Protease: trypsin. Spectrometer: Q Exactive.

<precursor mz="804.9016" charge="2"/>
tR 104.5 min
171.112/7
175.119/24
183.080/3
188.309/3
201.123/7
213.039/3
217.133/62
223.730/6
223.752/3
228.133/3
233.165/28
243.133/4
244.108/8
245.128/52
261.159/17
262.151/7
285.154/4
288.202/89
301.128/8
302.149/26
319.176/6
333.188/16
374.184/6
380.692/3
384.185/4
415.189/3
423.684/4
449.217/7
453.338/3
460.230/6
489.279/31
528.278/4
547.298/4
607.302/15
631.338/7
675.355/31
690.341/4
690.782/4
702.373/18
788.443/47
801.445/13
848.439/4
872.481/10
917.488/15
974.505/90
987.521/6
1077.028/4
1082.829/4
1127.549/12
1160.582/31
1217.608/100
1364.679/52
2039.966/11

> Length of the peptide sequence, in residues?
14 residues in total.

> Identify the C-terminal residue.
Arginine, i.e. R.

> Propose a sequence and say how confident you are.
- FPFGWGELWGVASR - 0.99

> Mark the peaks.
171.112 = int. VA | 175.119 = y1 | 217.133 = a2 | 228.133 = int. GVA | 243.133 = int. EL | 244.108 = int. GW | 245.128 = b2 | 262.151 = y2 | 301.128 = int. GWG | 302.149 = int. PFG | 333.188 = y3 | 374.184 = b3-H2O | 449.217 = b4 | 489.279 = y5 | 675.355 = y6 | 788.443 = y7 | 917.488 = y8 | 974.505 = y9 | 1160.582 = y10 | 1217.608 = y11 | 1364.679 = y12

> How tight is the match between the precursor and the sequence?
The calculated m/z is 804.9015, so the error is +0.1 ppm.

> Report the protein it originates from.
Glycine--tRNA ligase (glyS, A0A0B6AN91), residues 282 to 295.